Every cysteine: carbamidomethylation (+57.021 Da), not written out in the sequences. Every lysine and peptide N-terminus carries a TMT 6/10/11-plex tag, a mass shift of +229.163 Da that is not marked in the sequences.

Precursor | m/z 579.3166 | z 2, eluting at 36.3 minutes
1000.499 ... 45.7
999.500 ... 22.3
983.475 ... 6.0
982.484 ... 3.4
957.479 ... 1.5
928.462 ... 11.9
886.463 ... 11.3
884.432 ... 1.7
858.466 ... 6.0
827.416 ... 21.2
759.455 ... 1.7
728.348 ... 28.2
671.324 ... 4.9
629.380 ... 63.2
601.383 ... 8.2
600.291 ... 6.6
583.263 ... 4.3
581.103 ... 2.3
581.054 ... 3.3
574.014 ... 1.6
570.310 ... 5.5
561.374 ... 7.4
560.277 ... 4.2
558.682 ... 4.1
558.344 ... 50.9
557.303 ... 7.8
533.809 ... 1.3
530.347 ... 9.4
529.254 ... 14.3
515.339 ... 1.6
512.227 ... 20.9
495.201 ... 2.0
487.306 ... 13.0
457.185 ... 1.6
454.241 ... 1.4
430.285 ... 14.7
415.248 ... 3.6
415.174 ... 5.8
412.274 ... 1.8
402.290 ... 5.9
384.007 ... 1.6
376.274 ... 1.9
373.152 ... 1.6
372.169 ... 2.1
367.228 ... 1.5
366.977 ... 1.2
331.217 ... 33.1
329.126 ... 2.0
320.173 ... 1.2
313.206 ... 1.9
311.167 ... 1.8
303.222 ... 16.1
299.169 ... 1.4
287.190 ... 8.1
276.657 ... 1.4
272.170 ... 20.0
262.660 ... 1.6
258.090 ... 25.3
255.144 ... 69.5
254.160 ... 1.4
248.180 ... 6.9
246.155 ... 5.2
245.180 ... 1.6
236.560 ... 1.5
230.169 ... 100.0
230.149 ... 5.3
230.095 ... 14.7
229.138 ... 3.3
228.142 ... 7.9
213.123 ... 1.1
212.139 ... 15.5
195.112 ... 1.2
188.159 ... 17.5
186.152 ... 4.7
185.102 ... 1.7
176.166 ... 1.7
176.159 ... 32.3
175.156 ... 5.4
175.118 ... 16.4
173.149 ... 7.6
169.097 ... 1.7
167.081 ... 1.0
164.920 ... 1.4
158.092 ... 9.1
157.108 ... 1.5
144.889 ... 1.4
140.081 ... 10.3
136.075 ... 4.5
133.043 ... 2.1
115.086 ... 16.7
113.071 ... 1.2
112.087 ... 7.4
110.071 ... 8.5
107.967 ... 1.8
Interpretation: TVGAAPCPR - 99%
Mass error: -3.4 ppm; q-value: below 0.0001; Source protein: PWWP domain-containing DNA repair factor 3A (Pwwp3a, Q6DID5); Protein's organism: Mus musculus
Marked peaks: 175.118 y_1, 272.170 y_2, 529.254 y_4, 600.291 y_5, 671.324 y_6, 728.348 y_7, 827.416 y_8, 331.217 b_1, 430.285 b_2, 487.306 b_3, 558.344 b_4, 629.380 b_5, 886.463 b_7, 157.108 y_1-H2O, 158.092 y_1-NH3, 254.160 y_2-H2O, 255.144 y_2-NH3, 415.174 y_3-NH3, 512.227 y_4-NH3, 583.263 y_5-NH3, 412.274 b_2-H2O, 303.222 a_1, 402.290 a_2, 530.347 a_4, 601.383 a_5, 858.466 a_7, 570.310 prec-H2O^2, 169.097 int AP, 230.095 int PC-CO, 258.090 int PC, 299.169 int VGAA, 329.126 int APC, 112.087 imm. R-NH3, 133.043 imm. C(cam), 230.169 intact tag

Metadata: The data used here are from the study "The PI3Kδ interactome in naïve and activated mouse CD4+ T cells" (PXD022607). Source species: Mus musculus. Experimental condition: material: CD4+ T cell blasts; extract: streptavidin affinity purification; mixed: p110δ-AviTag vs control pull-down, unstimulated vs TCR-stimulated. Enzyme: trypsin. The instrument in this experiment was Q Exactive Plus; ions were fragmented by HCD.